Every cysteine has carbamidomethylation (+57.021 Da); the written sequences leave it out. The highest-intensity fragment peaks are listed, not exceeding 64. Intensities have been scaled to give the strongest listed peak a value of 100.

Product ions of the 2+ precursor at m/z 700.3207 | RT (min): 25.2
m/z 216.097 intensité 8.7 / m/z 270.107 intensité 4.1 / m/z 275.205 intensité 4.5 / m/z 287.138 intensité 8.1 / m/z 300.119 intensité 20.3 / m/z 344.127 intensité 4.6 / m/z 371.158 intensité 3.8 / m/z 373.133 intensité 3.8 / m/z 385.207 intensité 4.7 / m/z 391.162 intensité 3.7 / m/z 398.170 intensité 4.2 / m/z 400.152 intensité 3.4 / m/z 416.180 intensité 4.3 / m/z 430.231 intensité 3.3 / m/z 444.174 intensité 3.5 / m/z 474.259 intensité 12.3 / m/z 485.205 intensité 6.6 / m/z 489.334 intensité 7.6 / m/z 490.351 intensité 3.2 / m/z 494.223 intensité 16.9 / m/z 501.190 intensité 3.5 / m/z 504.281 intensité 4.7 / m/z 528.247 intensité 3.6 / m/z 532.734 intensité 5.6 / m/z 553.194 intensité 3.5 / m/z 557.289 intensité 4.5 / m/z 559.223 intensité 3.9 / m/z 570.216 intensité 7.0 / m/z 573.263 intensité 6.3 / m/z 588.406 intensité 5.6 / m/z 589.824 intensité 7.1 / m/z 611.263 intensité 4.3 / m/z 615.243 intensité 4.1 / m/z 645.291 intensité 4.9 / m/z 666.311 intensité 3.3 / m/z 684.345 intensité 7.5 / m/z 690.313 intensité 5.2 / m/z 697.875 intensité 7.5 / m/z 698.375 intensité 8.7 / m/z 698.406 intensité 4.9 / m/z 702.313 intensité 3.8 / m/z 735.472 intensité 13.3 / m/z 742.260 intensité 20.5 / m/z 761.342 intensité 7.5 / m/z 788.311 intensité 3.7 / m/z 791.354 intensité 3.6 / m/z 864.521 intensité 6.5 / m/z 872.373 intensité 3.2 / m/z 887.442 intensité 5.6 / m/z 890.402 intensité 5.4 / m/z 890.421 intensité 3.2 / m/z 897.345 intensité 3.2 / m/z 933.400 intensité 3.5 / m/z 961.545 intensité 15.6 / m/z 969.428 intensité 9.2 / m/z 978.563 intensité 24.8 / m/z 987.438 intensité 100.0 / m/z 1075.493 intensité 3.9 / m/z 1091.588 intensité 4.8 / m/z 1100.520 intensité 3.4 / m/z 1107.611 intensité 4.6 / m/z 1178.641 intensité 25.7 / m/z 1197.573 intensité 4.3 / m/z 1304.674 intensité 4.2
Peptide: SDPLPENNDGDVK
How sure: fairly high, 90%
Mods: none
Theoretical neutral mass: 1398.6263 Da
Explained intensity: 33%
Bonds covered: 4 of 12
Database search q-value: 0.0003
Source protein: Protein disulfide isomerase-like 1-3 (PDIL1-3, Q8VX13)
Order not fixed by the main ion series: S1-D2, P5-E6, N7-K13
Peak annotations:
y7: 761.342
y9: 987.438
y9++: 494.223
y10: 1100.520
y11: 1197.573
b3: 300.119
y8-H2O: 872.373
y9-H2O: 969.428
int PENND: 570.216

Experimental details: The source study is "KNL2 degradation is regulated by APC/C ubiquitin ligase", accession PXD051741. Sampled organism(s): Arabidopsis thaliana. Sample details: extract: IgG bead affinity purification, in-gel tryptic digest. The digesting enzyme was trypsin. For these measurements the instrument was maXis.